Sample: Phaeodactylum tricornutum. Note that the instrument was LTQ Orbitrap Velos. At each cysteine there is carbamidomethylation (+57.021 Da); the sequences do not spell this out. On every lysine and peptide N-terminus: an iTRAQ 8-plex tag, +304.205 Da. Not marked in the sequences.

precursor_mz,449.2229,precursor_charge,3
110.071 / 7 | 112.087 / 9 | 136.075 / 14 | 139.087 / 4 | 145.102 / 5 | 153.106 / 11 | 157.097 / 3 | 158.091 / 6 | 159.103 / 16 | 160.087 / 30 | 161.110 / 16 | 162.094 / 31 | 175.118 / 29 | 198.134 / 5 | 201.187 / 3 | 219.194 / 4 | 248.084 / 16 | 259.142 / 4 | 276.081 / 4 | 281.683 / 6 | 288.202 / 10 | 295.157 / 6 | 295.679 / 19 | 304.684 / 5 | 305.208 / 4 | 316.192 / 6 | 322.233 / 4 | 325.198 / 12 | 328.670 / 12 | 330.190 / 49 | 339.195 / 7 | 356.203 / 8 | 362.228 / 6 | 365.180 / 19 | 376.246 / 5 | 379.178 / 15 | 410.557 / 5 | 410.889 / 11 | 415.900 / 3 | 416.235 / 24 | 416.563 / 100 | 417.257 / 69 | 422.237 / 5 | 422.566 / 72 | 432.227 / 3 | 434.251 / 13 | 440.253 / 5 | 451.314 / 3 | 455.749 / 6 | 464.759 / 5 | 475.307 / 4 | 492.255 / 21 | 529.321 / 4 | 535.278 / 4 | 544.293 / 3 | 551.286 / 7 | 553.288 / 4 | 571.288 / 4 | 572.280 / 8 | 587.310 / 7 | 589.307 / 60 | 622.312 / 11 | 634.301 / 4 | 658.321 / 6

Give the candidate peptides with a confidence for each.
ERS[Phospho]PPGYR [99%]

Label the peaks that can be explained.
ion	m/z
imm. R-17	112.087
imm. Y	136.075
y1-17	158.091
y1	175.118
y5^2	295.157
b2^2	295.679
intact tag	305.208
b3-98^2	330.190
b3^2	379.178
p-98^3	416.563
b1	434.251
b6-98^2	455.749
y4	492.255
y5-17	572.280
y5	589.307
y6-98	658.321

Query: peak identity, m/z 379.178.
It is b3^2 at m/z 379.178: the first 3 residues (ERS), charge 2+.

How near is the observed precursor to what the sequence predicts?
m/z (calc) = 449.2237; error = -1.9 ppm.